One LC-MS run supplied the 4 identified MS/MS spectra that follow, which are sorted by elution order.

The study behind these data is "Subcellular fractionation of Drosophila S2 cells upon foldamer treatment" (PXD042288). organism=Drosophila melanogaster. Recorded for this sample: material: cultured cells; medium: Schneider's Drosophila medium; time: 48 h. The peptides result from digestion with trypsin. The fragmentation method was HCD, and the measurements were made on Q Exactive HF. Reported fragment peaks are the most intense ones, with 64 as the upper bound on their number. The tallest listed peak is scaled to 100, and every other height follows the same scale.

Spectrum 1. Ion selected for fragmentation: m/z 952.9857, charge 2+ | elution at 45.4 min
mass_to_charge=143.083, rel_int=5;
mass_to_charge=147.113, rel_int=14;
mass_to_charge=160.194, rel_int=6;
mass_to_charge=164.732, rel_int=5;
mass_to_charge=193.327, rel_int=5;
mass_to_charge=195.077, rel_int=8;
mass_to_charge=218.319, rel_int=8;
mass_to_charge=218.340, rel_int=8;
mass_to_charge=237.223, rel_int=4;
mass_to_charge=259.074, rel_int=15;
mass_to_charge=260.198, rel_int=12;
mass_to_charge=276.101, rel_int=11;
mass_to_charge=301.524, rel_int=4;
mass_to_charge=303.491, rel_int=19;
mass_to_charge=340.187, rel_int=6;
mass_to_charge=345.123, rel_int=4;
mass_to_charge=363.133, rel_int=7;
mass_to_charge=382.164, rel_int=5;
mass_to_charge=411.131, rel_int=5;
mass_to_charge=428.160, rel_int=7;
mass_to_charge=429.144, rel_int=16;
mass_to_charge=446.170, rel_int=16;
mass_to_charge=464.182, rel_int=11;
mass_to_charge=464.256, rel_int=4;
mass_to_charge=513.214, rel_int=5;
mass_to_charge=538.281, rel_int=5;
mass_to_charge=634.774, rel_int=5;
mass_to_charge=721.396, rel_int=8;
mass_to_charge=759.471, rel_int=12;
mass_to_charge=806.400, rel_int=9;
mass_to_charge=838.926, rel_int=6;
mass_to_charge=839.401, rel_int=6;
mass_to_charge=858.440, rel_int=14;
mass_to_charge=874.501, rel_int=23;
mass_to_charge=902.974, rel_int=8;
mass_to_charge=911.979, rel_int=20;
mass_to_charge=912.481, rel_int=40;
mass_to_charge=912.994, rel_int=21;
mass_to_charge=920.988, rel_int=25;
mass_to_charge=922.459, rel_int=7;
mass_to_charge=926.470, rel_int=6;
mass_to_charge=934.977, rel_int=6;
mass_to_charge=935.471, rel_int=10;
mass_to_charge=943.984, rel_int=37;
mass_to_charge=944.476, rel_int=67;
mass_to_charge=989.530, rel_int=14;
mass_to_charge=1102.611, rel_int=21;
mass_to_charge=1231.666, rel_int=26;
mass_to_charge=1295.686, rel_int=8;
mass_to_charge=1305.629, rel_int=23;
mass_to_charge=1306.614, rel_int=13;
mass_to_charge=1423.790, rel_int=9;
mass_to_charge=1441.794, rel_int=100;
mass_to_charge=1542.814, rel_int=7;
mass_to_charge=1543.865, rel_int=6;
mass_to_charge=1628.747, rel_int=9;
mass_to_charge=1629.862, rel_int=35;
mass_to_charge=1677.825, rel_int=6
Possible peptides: {"QM(ox)STPIELDDRETLIK": "99%"}
Fragment assignments:
mass_to_charge=143.083, rel_int=5, ann=?;
mass_to_charge=147.113, rel_int=14, ann=y1;
mass_to_charge=160.194, rel_int=6, ann=?;
mass_to_charge=164.732, rel_int=5, ann=?;
mass_to_charge=193.327, rel_int=5, ann=?;
mass_to_charge=195.077, rel_int=8, ann=?;
mass_to_charge=218.319, rel_int=8, ann=?;
mass_to_charge=218.340, rel_int=8, ann=?;
mass_to_charge=237.223, rel_int=4, ann=?;
mass_to_charge=259.074, rel_int=15, ann=b2-NH3;
mass_to_charge=260.198, rel_int=12, ann=y2;
mass_to_charge=276.101, rel_int=11, ann=b2;
mass_to_charge=301.524, rel_int=4, ann=?;
mass_to_charge=303.491, rel_int=19, ann=?;
mass_to_charge=340.187, rel_int=6, ann=internal-PIE;
mass_to_charge=345.123, rel_int=4, ann=b3-H2O;
mass_to_charge=363.133, rel_int=7, ann=b3;
mass_to_charge=382.164, rel_int=5, ann=?;
mass_to_charge=411.131, rel_int=5, ann=?;
mass_to_charge=428.160, rel_int=7, ann=?;
mass_to_charge=429.144, rel_int=16, ann=?;
mass_to_charge=446.170, rel_int=16, ann=b4-H2O;
mass_to_charge=464.182, rel_int=11, ann=b4;
mass_to_charge=464.256, rel_int=4, ann=?;
mass_to_charge=513.214, rel_int=5, ann=?;
mass_to_charge=538.281, rel_int=5, ann=?;
mass_to_charge=634.774, rel_int=5, ann=?;
mass_to_charge=721.396, rel_int=8, ann=y12++;
mass_to_charge=759.471, rel_int=12, ann=y6;
mass_to_charge=806.400, rel_int=9, ann=?;
mass_to_charge=838.926, rel_int=6, ann=?;
mass_to_charge=839.401, rel_int=6, ann=?;
mass_to_charge=858.440, rel_int=14, ann=?;
mass_to_charge=874.501, rel_int=23, ann=y7;
mass_to_charge=902.974, rel_int=8, ann=?;
mass_to_charge=911.979, rel_int=20, ann=?;
mass_to_charge=912.481, rel_int=40, ann=?;
mass_to_charge=912.994, rel_int=21, ann=?;
mass_to_charge=920.988, rel_int=25, ann=parent-CH4SO++;
mass_to_charge=922.459, rel_int=7, ann=?;
mass_to_charge=926.470, rel_int=6, ann=?;
mass_to_charge=934.977, rel_int=6, ann=?;
mass_to_charge=935.471, rel_int=10, ann=?;
mass_to_charge=943.984, rel_int=37, ann=parent-H2O++;
mass_to_charge=944.476, rel_int=67, ann=parent-NH3++;
mass_to_charge=989.530, rel_int=14, ann=y8;
mass_to_charge=1102.611, rel_int=21, ann=y9;
mass_to_charge=1231.666, rel_int=26, ann=y10;
mass_to_charge=1295.686, rel_int=8, ann=?;
mass_to_charge=1305.629, rel_int=23, ann=?;
mass_to_charge=1306.614, rel_int=13, ann=?;
mass_to_charge=1423.790, rel_int=9, ann=y12-H2O;
mass_to_charge=1441.794, rel_int=100, ann=y12;
mass_to_charge=1542.814, rel_int=7, ann=?;
mass_to_charge=1543.865, rel_int=6, ann=?;
mass_to_charge=1628.747, rel_int=9, ann=b14-NH3;
mass_to_charge=1629.862, rel_int=35, ann=y14;
mass_to_charge=1677.825, rel_int=6, ann=?

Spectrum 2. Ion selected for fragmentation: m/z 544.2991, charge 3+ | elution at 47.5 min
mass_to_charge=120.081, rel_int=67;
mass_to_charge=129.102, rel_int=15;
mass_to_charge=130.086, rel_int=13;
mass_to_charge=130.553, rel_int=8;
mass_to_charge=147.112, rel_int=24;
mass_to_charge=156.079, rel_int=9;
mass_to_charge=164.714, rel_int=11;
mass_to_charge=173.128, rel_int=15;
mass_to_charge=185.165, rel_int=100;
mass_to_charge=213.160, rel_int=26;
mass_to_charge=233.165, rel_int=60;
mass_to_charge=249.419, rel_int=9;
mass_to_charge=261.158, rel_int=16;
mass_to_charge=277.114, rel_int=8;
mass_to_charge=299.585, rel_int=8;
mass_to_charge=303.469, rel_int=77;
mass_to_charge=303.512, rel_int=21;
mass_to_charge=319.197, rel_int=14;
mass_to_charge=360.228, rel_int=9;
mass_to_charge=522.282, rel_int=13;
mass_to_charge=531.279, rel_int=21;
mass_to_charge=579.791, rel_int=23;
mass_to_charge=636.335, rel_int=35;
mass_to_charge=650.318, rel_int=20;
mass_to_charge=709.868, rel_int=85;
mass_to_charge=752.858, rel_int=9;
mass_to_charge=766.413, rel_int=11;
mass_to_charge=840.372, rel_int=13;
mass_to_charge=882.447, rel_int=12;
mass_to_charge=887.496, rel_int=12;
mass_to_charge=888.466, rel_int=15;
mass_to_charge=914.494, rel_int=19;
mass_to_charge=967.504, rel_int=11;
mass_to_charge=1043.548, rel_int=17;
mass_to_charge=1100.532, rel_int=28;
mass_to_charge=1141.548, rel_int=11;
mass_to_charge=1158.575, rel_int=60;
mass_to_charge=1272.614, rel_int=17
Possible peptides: {"VIFLDENLRPDTAK": "99%"}
Fragment assignments:
mass_to_charge=120.081, rel_int=67, ann=F immonium;
mass_to_charge=129.102, rel_int=15, ann=y1-H2O;
mass_to_charge=130.086, rel_int=13, ann=y1-NH3;
mass_to_charge=130.553, rel_int=8, ann=?;
mass_to_charge=147.112, rel_int=24, ann=y1;
mass_to_charge=156.079, rel_int=9, ann=?;
mass_to_charge=164.714, rel_int=11, ann=?;
mass_to_charge=173.128, rel_int=15, ann=?;
mass_to_charge=185.165, rel_int=100, ann=a2;
mass_to_charge=213.160, rel_int=26, ann=b2;
mass_to_charge=233.165, rel_int=60, ann=internal-IF-CO;
mass_to_charge=249.419, rel_int=9, ann=?;
mass_to_charge=261.158, rel_int=16, ann=internal-IF;
mass_to_charge=277.114, rel_int=8, ann=?;
mass_to_charge=299.585, rel_int=8, ann=?;
mass_to_charge=303.469, rel_int=77, ann=?;
mass_to_charge=303.512, rel_int=21, ann=?;
mass_to_charge=319.197, rel_int=14, ann=y3;
mass_to_charge=360.228, rel_int=9, ann=b3;
mass_to_charge=522.282, rel_int=13, ann=y9++;
mass_to_charge=531.279, rel_int=21, ann=y5;
mass_to_charge=579.791, rel_int=23, ann=y10++;
mass_to_charge=636.335, rel_int=35, ann=y11++;
mass_to_charge=650.318, rel_int=20, ann=?;
mass_to_charge=709.868, rel_int=85, ann=y12++;
mass_to_charge=752.858, rel_int=9, ann=?;
mass_to_charge=766.413, rel_int=11, ann=y13++;
mass_to_charge=840.372, rel_int=13, ann=?;
mass_to_charge=882.447, rel_int=12, ann=?;
mass_to_charge=887.496, rel_int=12, ann=?;
mass_to_charge=888.466, rel_int=15, ann=?;
mass_to_charge=914.494, rel_int=19, ann=y8;
mass_to_charge=967.504, rel_int=11, ann=?;
mass_to_charge=1043.548, rel_int=17, ann=y9;
mass_to_charge=1100.532, rel_int=28, ann=?;
mass_to_charge=1141.548, rel_int=11, ann=y10-NH3;
mass_to_charge=1158.575, rel_int=60, ann=y10;
mass_to_charge=1272.614, rel_int=17, ann=?

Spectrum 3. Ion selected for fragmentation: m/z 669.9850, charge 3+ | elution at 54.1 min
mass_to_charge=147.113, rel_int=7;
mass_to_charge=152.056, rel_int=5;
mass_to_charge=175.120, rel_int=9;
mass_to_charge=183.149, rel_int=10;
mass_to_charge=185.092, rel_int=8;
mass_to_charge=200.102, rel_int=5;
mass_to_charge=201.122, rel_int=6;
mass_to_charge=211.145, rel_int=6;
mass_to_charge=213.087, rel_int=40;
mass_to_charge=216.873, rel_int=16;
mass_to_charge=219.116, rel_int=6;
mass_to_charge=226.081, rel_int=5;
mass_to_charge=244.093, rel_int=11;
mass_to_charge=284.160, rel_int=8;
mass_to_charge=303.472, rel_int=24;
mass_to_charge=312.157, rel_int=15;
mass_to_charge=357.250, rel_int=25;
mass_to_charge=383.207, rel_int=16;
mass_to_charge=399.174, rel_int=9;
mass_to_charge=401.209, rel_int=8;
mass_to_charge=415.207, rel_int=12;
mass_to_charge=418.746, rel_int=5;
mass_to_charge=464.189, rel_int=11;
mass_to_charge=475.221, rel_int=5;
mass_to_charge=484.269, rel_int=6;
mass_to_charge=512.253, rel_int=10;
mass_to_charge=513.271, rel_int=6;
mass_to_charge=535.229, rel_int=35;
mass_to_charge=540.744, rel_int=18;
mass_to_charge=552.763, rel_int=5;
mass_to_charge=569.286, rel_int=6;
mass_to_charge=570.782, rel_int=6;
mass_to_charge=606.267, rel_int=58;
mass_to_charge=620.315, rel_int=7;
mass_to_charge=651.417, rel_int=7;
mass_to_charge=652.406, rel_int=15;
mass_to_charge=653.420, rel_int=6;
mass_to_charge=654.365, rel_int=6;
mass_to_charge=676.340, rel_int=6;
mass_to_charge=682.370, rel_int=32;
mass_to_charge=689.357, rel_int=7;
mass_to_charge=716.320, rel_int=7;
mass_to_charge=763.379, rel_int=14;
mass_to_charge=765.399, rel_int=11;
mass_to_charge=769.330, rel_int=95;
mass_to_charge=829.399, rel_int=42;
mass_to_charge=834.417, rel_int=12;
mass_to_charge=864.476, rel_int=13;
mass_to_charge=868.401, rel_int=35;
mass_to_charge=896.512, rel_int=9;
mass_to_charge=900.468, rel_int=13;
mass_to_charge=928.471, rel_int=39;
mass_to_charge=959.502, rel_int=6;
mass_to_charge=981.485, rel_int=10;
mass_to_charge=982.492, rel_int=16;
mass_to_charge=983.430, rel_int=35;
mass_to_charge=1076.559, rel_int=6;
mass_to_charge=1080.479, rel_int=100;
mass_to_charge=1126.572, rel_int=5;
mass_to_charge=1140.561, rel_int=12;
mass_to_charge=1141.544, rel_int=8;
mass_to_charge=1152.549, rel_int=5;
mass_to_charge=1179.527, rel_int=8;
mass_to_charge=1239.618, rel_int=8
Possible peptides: {"GFGHIGIM[+15.9949]VPDVYAAC[+58.0055]QR": "90%"}
Fragment assignments:
mass_to_charge=147.113, rel_int=7, ann=?;
mass_to_charge=152.056, rel_int=5, ann=?;
mass_to_charge=175.120, rel_int=9, ann=y1;
mass_to_charge=183.149, rel_int=10, ann=?;
mass_to_charge=185.092, rel_int=8, ann=internal-PD-CO;
mass_to_charge=200.102, rel_int=5, ann=?;
mass_to_charge=201.122, rel_int=6, ann=?;
mass_to_charge=211.145, rel_int=6, ann=?;
mass_to_charge=213.087, rel_int=40, ann=internal-PD;
mass_to_charge=216.873, rel_int=16, ann=?;
mass_to_charge=219.116, rel_int=6, ann=?;
mass_to_charge=226.081, rel_int=5, ann=?;
mass_to_charge=244.093, rel_int=11, ann=?;
mass_to_charge=284.160, rel_int=8, ann=?;
mass_to_charge=303.472, rel_int=24, ann=?;
mass_to_charge=312.157, rel_int=15, ann=internal-VPD;
mass_to_charge=357.250, rel_int=25, ann=?;
mass_to_charge=383.207, rel_int=16, ann=?;
mass_to_charge=399.174, rel_int=9, ann=b4;
mass_to_charge=401.209, rel_int=8, ann=?;
mass_to_charge=415.207, rel_int=12, ann=b8++;
mass_to_charge=418.746, rel_int=5, ann=?;
mass_to_charge=464.189, rel_int=11, ann=y3;
mass_to_charge=475.221, rel_int=5, ann=internal-PDVY;
mass_to_charge=484.269, rel_int=6, ann=a5;
mass_to_charge=512.253, rel_int=10, ann=b5;
mass_to_charge=513.271, rel_int=6, ann=b10++;
mass_to_charge=535.229, rel_int=35, ann=y4;
mass_to_charge=540.744, rel_int=18, ann=y9++;
mass_to_charge=552.763, rel_int=5, ann=?;
mass_to_charge=569.286, rel_int=6, ann=b6;
mass_to_charge=570.782, rel_int=6, ann=b11++;
mass_to_charge=606.267, rel_int=58, ann=y5;
mass_to_charge=620.315, rel_int=7, ann=b12++;
mass_to_charge=651.417, rel_int=7, ann=?;
mass_to_charge=652.406, rel_int=15, ann=?;
mass_to_charge=653.420, rel_int=6, ann=?;
mass_to_charge=654.365, rel_int=6, ann=?;
mass_to_charge=676.340, rel_int=6, ann=?;
mass_to_charge=682.370, rel_int=32, ann=b7;
mass_to_charge=689.357, rel_int=7, ann=?;
mass_to_charge=716.320, rel_int=7, ann=?;
mass_to_charge=763.379, rel_int=14, ann=?;
mass_to_charge=765.399, rel_int=11, ann=?;
mass_to_charge=769.330, rel_int=95, ann=y6;
mass_to_charge=829.399, rel_int=42, ann=b8;
mass_to_charge=834.417, rel_int=12, ann=?;
mass_to_charge=864.476, rel_int=13, ann=b9-CH4SO;
mass_to_charge=868.401, rel_int=35, ann=y7;
mass_to_charge=896.512, rel_int=9, ann=?;
mass_to_charge=900.468, rel_int=13, ann=?;
mass_to_charge=928.471, rel_int=39, ann=b9;
mass_to_charge=959.502, rel_int=6, ann=?;
mass_to_charge=981.485, rel_int=10, ann=?;
mass_to_charge=982.492, rel_int=16, ann=?;
mass_to_charge=983.430, rel_int=35, ann=y8;
mass_to_charge=1076.559, rel_int=6, ann=b11-CH4SO;
mass_to_charge=1080.479, rel_int=100, ann=y9;
mass_to_charge=1126.572, rel_int=5, ann=?;
mass_to_charge=1140.561, rel_int=12, ann=b11;
mass_to_charge=1141.544, rel_int=8, ann=?;
mass_to_charge=1152.549, rel_int=5, ann=?;
mass_to_charge=1179.527, rel_int=8, ann=y10;
mass_to_charge=1239.618, rel_int=8, ann=b12

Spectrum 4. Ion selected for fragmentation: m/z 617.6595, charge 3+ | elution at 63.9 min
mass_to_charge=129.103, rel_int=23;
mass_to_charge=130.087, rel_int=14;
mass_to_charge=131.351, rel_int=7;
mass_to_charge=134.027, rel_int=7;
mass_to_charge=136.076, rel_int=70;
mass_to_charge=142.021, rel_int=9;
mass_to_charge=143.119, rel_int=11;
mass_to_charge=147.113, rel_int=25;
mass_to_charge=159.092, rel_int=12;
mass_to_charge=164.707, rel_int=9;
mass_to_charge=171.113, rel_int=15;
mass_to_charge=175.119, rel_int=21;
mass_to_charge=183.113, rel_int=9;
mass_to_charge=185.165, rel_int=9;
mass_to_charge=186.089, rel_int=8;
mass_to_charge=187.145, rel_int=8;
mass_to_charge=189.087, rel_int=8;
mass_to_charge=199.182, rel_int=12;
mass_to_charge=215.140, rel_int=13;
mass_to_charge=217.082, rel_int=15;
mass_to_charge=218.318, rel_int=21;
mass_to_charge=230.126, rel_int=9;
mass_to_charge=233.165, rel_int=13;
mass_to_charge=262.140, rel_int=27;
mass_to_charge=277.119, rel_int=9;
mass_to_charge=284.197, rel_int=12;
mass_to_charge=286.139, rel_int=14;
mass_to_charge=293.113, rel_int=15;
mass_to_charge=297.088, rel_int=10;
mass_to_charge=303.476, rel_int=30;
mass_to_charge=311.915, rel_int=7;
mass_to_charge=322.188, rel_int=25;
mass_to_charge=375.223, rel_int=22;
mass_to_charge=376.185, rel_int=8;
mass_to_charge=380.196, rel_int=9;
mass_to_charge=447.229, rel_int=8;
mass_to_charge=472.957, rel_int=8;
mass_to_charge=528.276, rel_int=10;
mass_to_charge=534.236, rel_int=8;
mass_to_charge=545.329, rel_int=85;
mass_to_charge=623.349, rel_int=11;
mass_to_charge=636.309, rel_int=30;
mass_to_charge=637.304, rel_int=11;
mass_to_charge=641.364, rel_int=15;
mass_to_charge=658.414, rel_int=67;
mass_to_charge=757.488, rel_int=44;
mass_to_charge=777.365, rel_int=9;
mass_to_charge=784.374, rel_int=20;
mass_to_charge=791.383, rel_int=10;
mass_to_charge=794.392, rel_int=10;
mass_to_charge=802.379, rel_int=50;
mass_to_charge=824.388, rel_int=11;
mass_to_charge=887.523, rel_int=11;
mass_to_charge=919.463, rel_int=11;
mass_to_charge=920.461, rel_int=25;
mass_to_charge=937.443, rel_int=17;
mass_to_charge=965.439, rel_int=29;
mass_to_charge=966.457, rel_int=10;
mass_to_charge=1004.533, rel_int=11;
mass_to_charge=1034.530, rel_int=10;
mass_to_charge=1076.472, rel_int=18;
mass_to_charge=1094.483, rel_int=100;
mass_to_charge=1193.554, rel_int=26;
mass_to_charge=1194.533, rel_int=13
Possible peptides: {"ELREIC[+58.0055]YEVLGLLDK": "90%"}
Fragment assignments:
mass_to_charge=129.103, rel_int=23, ann=y1-H2O;
mass_to_charge=130.087, rel_int=14, ann=y1-NH3;
mass_to_charge=131.351, rel_int=7, ann=?;
mass_to_charge=134.027, rel_int=7, ann=?;
mass_to_charge=136.076, rel_int=70, ann=Y immonium;
mass_to_charge=142.021, rel_int=9, ann=?;
mass_to_charge=143.119, rel_int=11, ann=internal-LG-CO;
mass_to_charge=147.113, rel_int=25, ann=y1;
mass_to_charge=159.092, rel_int=12, ann=?;
mass_to_charge=164.707, rel_int=9, ann=?;
mass_to_charge=171.113, rel_int=15, ann=internal-LG;
mass_to_charge=175.119, rel_int=21, ann=?;
mass_to_charge=183.113, rel_int=9, ann=?;
mass_to_charge=185.165, rel_int=9, ann=?;
mass_to_charge=186.089, rel_int=8, ann=?;
mass_to_charge=187.145, rel_int=8, ann=?;
mass_to_charge=189.087, rel_int=8, ann=?;
mass_to_charge=199.182, rel_int=12, ann=?;
mass_to_charge=215.140, rel_int=13, ann=a2;
mass_to_charge=217.082, rel_int=15, ann=?;
mass_to_charge=218.318, rel_int=21, ann=?;
mass_to_charge=230.126, rel_int=9, ann=?;
mass_to_charge=233.165, rel_int=13, ann=?;
mass_to_charge=262.140, rel_int=27, ann=y2;
mass_to_charge=277.119, rel_int=9, ann=?;
mass_to_charge=284.197, rel_int=12, ann=internal-LGL;
mass_to_charge=286.139, rel_int=14, ann=?;
mass_to_charge=293.113, rel_int=15, ann=internal-YE;
mass_to_charge=297.088, rel_int=10, ann=?;
mass_to_charge=303.476, rel_int=30, ann=?;
mass_to_charge=311.915, rel_int=7, ann=?;
mass_to_charge=322.188, rel_int=25, ann=?;
mass_to_charge=375.223, rel_int=22, ann=y3;
mass_to_charge=376.185, rel_int=8, ann=?;
mass_to_charge=380.196, rel_int=9, ann=?;
mass_to_charge=447.229, rel_int=8, ann=?;
mass_to_charge=472.957, rel_int=8, ann=?;
mass_to_charge=528.276, rel_int=10, ann=b4;
mass_to_charge=534.236, rel_int=8, ann=?;
mass_to_charge=545.329, rel_int=85, ann=y5;
mass_to_charge=623.349, rel_int=11, ann=b5-H2O;
mass_to_charge=636.309, rel_int=30, ann=?;
mass_to_charge=637.304, rel_int=11, ann=?;
mass_to_charge=641.364, rel_int=15, ann=b5;
mass_to_charge=658.414, rel_int=67, ann=y6;
mass_to_charge=757.488, rel_int=44, ann=y7;
mass_to_charge=777.365, rel_int=9, ann=?;
mass_to_charge=784.374, rel_int=20, ann=b6-H2O;
mass_to_charge=791.383, rel_int=10, ann=?;
mass_to_charge=794.392, rel_int=10, ann=?;
mass_to_charge=802.379, rel_int=50, ann=b6;
mass_to_charge=824.388, rel_int=11, ann=?;
mass_to_charge=887.523, rel_int=11, ann=?;
mass_to_charge=919.463, rel_int=11, ann=?;
mass_to_charge=920.461, rel_int=25, ann=?;
mass_to_charge=937.443, rel_int=17, ann=a7;
mass_to_charge=965.439, rel_int=29, ann=b7;
mass_to_charge=966.457, rel_int=10, ann=?;
mass_to_charge=1004.533, rel_int=11, ann=?;
mass_to_charge=1034.530, rel_int=10, ann=?;
mass_to_charge=1076.472, rel_int=18, ann=b8-H2O;
mass_to_charge=1094.483, rel_int=100, ann=b8;
mass_to_charge=1193.554, rel_int=26, ann=b9;
mass_to_charge=1194.533, rel_int=13, ann=?